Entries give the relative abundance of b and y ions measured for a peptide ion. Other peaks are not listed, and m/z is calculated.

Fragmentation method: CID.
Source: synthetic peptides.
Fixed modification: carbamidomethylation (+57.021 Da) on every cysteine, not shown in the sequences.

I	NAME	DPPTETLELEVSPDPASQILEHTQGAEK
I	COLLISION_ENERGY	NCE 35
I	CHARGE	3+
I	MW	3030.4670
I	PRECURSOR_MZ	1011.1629
# MZ	Abund	ion
310.140	1	b3
317.164	1	y6^2+
347.193	1	y3
385.693	1	y7^2+
404.214	1	y4
411.187	2	b4
450.215	1	y8^2+
532.273	1	y5
540.230	4	b5
563.299	1	y10^2+
627.328	1	y11^2+
633.320	2	y6
641.278	5	b6
670.844	1	y12^2+
706.362	1	y13^2+
754.362	30	b7
754.889	30	y14^2+
770.379	6	y7
812.402	5	y15^2+
860.929	98	y16^2+
883.404	19	b8
899.422	4	y8
904.445	100	y17^2+
953.979	57	y18^2+
996.488	22	b9
1012.506	1	y9
1018.500	3	y19^2+
1075.042	39	y20^2+
1125.531	21	b10
1125.590	21	y10
1139.563	38	y21^2+
1196.106	22	y22^2+
1200.084	1	b22^2+
1224.599	27	b11
1246.629	28	y23^2+
1250.608	2	b23^2+
1253.648	1	y11
1311.631	33	b12
1314.637	3	b24^2+
1340.680	2	y12
1343.148	1	b25^2+
1378.667	1	b26^2+
1408.684	1	b13
1410.201	35	y26^2+
1443.188	2	b27^2+
1458.727	1	y27^2+
1508.770	4	y14
1523.711	2	b14
1620.764	1	b15
1623.797	1	y15
1691.801	1	b16
1720.850	1	y16
1778.833	1	b17
1807.882	1	y17
1906.892	1	b18
1906.950	1	y18
//

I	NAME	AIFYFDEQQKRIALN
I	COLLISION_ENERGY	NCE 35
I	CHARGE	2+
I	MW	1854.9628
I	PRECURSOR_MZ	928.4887
# MZ	Abund	ion
317.182	1	y3
332.197	27	b3
430.266	4	y4
495.260	22	b4
550.315	9	y9^2+
586.367	56	y5
607.828	6	y10^2+
642.329	15	b5
681.362	18	y11^2+
713.859	64	b11^2+
714.462	68	y6
757.356	34	b6
762.894	54	y12^2+
770.401	96	b12^2+
805.920	50	b13^2+
836.428	100	y13^2+
842.521	27	y7
862.462	100	b14^2+
886.398	19	b7
892.970	7	y14^2+
970.579	35	y8
1014.457	20	b8
1099.622	76	y9
1142.515	27	b9
1214.649	51	y10
1270.610	11	b10
1361.717	42	y11
1426.711	23	b11
1524.781	15	y12
1539.795	14	b12
1610.833	3	b13
1671.849	7	y13
1723.917	1	b14
//

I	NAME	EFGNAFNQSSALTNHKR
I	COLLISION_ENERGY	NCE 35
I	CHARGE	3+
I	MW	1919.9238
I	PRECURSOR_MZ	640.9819
# MZ	Abund	ion
277.118	3	b2
303.214	2	y2
328.185	2	y5^2+
334.140	1	b3
420.246	2	y7^2+
440.273	4	y3
448.183	3	b4
463.762	6	y8^2+
507.278	7	y9^2+
519.220	16	b5
554.316	9	y4
571.307	12	y10^2+
628.329	93	y11^2+
655.363	4	y5
701.863	100	y12^2+
737.381	49	y13^2+
768.448	6	y6
780.331	8	b7
794.403	11	y14^2+
809.866	4	b15^2+
822.914	20	y15^2+
839.485	31	y7
908.390	3	b8
926.517	1	y8
995.422	3	b9
1013.549	1	y9
1082.454	1	b10
1141.607	1	y10
1153.491	2	b11
1367.623	1	b13
1473.756	1	y13
//

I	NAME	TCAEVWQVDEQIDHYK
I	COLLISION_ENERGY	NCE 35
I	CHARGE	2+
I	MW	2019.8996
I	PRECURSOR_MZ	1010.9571
# MZ	Abund	ion
310.176	4	y2
333.123	3	b3
447.235	14	y3
462.165	12	b4
524.241	12	y8^2+
561.234	15	b5
562.262	19	y4
573.775	2	y9^2+
675.346	11	y5
730.844	9	y11^2+
747.313	14	b6
780.378	7	y12^2+
803.405	13	y6
844.899	4	y13^2+
856.373	3	b14^2+
875.372	28	b7
880.418	29	y14^2+
932.447	44	y7
937.904	7	b15^2+
960.433	8	y15^2+
974.440	26	b8
1047.474	63	y8
1089.467	16	b9
1146.543	66	y9
1218.510	8	b10
1274.601	39	y10
1346.568	6	b11
1459.652	10	b12
1460.680	100	y11
1559.749	19	y12
1574.679	4	b13
1688.792	6	y13
1711.738	7	b14
1759.829	4	y14
1874.801	3	b15
//

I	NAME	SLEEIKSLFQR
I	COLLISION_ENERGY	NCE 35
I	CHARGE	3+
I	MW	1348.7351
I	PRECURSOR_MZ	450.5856
# MZ	Abund	ion
152.092	1	y2^2+
175.119	1	y1
201.123	9	b2
225.627	1	y3^2+
282.169	1	y4^2+
303.178	1	y2
325.685	1	y5^2+
330.166	1	b3
350.697	1	b6^2+
389.732	2	y6^2+
394.213	1	b7^2+
446.274	1	y7^2+
450.246	1	y3
459.209	1	b4
510.795	6	y8^2+
524.290	1	b9^2+
563.330	1	y4
572.293	1	b5
575.317	100	y9^2+
588.319	1	b10^2+
631.859	1	y10^2+
650.362	3	y5
700.388	1	b6
778.457	1	y6
787.420	1	b7
891.541	1	y7
900.504	1	b8
1047.572	1	b9
1175.631	1	b10
//

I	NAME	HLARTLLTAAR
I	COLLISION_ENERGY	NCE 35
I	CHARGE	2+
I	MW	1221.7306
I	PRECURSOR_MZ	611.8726
# MZ	Abund	ion
175.119	11	y1
246.156	10	y2
251.150	52	b2
266.166	2	y5^2+
290.172	10	b5^2+
317.193	10	y3
322.187	7	b3
346.714	8	b6^2+
373.232	3	y7^2+
403.256	36	b7^2+
418.241	23	y4
451.283	8	y8^2+
453.780	16	b8^2+
478.288	23	b4
486.801	48	y9^2+
489.298	41	b9^2+
524.817	52	b10^2+
531.325	28	y5
543.343	24	y10^2+
579.336	79	b5
644.409	22	y6
692.420	18	b6
745.457	71	y7
805.504	31	b7
901.558	5	y8
906.552	16	b8
972.595	6	y9
977.589	36	b9
1048.626	100	b10
1085.679	2	y10
//

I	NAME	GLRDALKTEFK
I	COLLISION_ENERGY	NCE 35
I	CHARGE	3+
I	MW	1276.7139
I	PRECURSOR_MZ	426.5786
# MZ	Abund	ion
147.113	6	y1
164.111	1	b3^2+
171.113	1	b2
212.116	2	y3^2+
257.143	1	b5^2+
262.639	3	y4^2+
294.181	86	y2
313.685	1	b6^2+
326.687	13	y5^2+
327.214	13	b3
377.732	10	b7^2+
383.229	3	y6^2+
418.747	72	y7^2+
423.224	1	y3
442.241	55	b4
476.261	1	y8^2+
492.777	100	b9^2+
513.278	12	b5
524.271	39	y4
554.311	2	y9^2+
566.311	12	b10^2+
626.362	60	b6
652.366	14	y5
754.457	13	b7
765.451	1	y6
836.488	1	y7
855.505	1	b8
//

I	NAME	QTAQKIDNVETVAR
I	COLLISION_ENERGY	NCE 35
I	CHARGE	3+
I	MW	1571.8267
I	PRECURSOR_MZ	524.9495
# MZ	Abund	ion
173.116	1	y3^2+
175.119	10	y1
223.640	1	y4^2+
230.114	4	b2
246.156	9	y2
279.156	1	b5^2+
288.161	4	y5^2+
301.151	2	b3
335.698	1	b6^2+
345.224	13	y3
393.211	3	b7^2+
394.717	3	y7^2+
429.209	3	b4
446.272	53	y4
452.230	3	y8^2+
499.767	7	b9^2+
508.772	5	y9^2+
557.304	9	b5
564.288	8	b10^2+
572.820	12	y10^2+
575.315	100	y5
614.812	1	b11^2+
636.849	5	y11^2+
664.346	1	b12^2+
670.388	1	b6
672.367	41	y12^2+
674.383	10	y6
722.891	3	y13^2+
785.415	14	b7
788.426	14	y7
899.458	1	b8
903.453	4	y8
998.527	1	b9
1016.537	1	y9
1127.569	1	b10
//

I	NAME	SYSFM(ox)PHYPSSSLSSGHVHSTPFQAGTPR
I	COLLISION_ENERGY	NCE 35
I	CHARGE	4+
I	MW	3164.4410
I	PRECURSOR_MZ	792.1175
# MZ	Abund	ion
251.103	9	b2
251.143	9	y5^2+
272.172	7	y2
315.172	3	y6^2+
338.135	6	b3
373.219	10	y3
400.204	4	y11^3+
430.241	21	y4
433.226	1	y12^3+
433.679	1	b7^2+
437.233	56	y8^2+
478.913	3	y13^3+
485.203	2	b4
487.756	11	y9^2+
501.278	42	y5
515.210	8	b8^2+
526.931	3	y15^3+
531.272	7	y10^2+
563.737	2	b9^2+
593.636	14	y17^3+
599.802	12	y11^2+
607.253	5	b10^2+
622.647	7	y18^3+
623.602	6	b17^3+
629.337	41	y6
632.238	19	b5
649.336	7	y12^2+
650.769	9	b11^2+
651.657	6	y19^3+
656.625	6	b18^3+
680.668	7	y20^3+
694.285	7	b12^2+
702.311	8	b19^3+
713.019	36	y21^3+
731.322	11	b20^3+
746.376	26	y14^2+
750.827	22	b13^2+
767.373	32	y22^3+
776.405	73	y7
794.343	1	b14^2+
833.408	100	y16^2+
866.350	6	b7
866.370	6	b16^2+
873.458	51	y8
894.422	39	y25^3+
933.466	13	y18^2+
943.445	93	y26^3+
974.505	21	y9
976.982	16	y19^2+
997.784	3	b28^3+
1020.498	10	y20^2+
1029.413	15	b8
1052.963	20	b19^2+
1061.537	12	y10
1126.466	4	b9
1198.596	11	y11
1213.498	2	b10
1219.086	3	y23^2+
1269.063	9	b23^2+
1297.665	1	y12
1300.530	3	b11
1341.130	1	y25^2+
1368.611	1	b25^2+
1387.562	4	b12
1414.664	1	y26^2+
1458.180	1	y27^2+
1500.646	2	b13
1674.710	1	b15
1967.859	1	b18
//

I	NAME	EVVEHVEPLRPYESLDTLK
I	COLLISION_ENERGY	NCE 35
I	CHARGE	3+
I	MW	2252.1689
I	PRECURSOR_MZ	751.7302
# MZ	Abund	ion
229.118	4	b2
260.197	2	y2
295.181	1	y5^2+
297.648	1	b5^2+
328.187	3	b3
361.245	20	y3
403.219	1	y7^2+
411.703	1	b7^2+
457.229	3	b4
460.230	2	b8^2+
476.271	3	y4
533.277	4	y9^2+
589.356	2	y5
594.288	17	b5
611.327	5	y10^2+
676.388	25	y6
693.357	17	b6
716.396	100	y12^2+
724.880	8	b12^2+
780.917	94	y13^2+
789.402	3	b13^2+
805.430	9	y7
822.399	17	b7
830.451	96	y14^2+
832.918	6	b14^2+
889.460	2	b15^2+
898.981	93	y15^2+
919.452	1	b8
946.973	37	b16^2+
963.502	60	y16^2+
968.494	2	y8
997.497	10	b17^2+
1013.036	47	y17^2+
1032.536	3	b9
1054.039	13	b18^2+
1062.570	1	y18^2+
1065.546	16	y9
1188.637	1	b10
1285.690	3	b11
1431.784	2	y12
1560.827	1	y13
1577.796	1	b13
1659.895	1	y14
1664.828	1	b14
//

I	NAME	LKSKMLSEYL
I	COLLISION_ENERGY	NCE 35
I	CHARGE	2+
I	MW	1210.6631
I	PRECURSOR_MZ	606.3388
# MZ	Abund	ion
242.186	19	b2
295.165	41	y2
329.218	4	b3
351.223	1	b6^2+
394.739	1	b7^2+
424.208	2	y3
442.233	1	y7^2+
457.313	7	b4
459.260	4	b8^2+
485.749	1	y8^2+
511.240	13	y4
540.792	100	b9^2+
549.797	34	y9^2+
588.354	29	b5
624.324	6	y5
701.438	49	b6
755.364	5	y6
788.470	12	b7
883.459	7	y7
917.512	45	b8
970.491	86	y8
1080.576	9	b9
1098.586	2	y9
//

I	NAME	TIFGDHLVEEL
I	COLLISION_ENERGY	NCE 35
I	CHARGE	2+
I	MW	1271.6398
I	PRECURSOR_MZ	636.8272
# MZ	Abund	ion
215.139	12	b2
261.145	8	y2
336.161	1	b6^2+
362.207	3	b3
370.203	1	y6^2+
390.187	19	y3
419.229	1	b4
442.237	1	b8^2+
456.227	1	y8^2+
489.255	3	y4
506.759	7	b9^2+
529.761	36	y9^2+
534.256	1	b5
571.280	86	b10^2+
586.303	2	y10^2+
602.340	2	y5
671.315	2	b6
739.398	2	y6
784.399	7	b7
854.425	2	y7
883.467	100	b8
911.447	13	y8
1012.510	51	b9
1058.515	68	y9
1141.552	25	b10
1171.599	1	y10
//

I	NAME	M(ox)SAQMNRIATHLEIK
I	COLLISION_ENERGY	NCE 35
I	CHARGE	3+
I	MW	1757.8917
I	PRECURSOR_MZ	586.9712
# MZ	Abund	ion
195.123	1	y3^2+
235.075	12	b2
251.665	3	y4^2+
260.197	31	y2
306.112	5	b3
320.195	3	y5^2+
370.719	5	y6^2+
389.239	5	y3
406.237	8	y7^2+
418.181	10	b7^2+
434.170	4	b4
502.324	23	y4
510.242	11	b9^2+
540.830	10	y9^2+
560.766	27	b10^2+
597.851	15	y10^2+
629.295	9	b11^2+
639.382	9	y5
663.372	47	y11^2+
679.254	9	b6
685.837	18	b12^2+
727.401	62	y12^2+
740.430	22	y6
750.358	100	b13^2+
762.919	50	y13^2+
806.435	54	y14^2+
806.900	54	b14^2+
811.467	61	y7
835.355	3	b7
924.551	4	y8
948.439	2	b8
1019.476	2	b9
1120.524	1	b10
1257.583	1	b11
1325.736	1	y11
1370.667	1	b12
1499.709	1	b13
//